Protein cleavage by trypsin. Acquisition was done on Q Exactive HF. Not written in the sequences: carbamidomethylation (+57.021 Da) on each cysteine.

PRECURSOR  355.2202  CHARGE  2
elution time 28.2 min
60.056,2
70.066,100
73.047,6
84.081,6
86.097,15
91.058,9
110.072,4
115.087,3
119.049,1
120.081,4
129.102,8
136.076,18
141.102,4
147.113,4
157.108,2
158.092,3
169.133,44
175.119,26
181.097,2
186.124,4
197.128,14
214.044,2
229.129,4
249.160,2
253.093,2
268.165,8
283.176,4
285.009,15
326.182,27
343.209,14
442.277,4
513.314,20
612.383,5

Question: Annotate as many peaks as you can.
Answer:
70.066: immonium P
169.133: a2+
326.182: y3-NH3+
175.119: y1+
513.314: y5+
343.209: y3+
197.128: b2+
268.165: b3+
612.383: y6+
442.277: y4+
229.129: y2-NH3+
158.092: y1-NH3+
157.108: y1-H2O+

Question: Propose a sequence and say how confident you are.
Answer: {"PVAVPAR": "very high"}

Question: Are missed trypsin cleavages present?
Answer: Zero.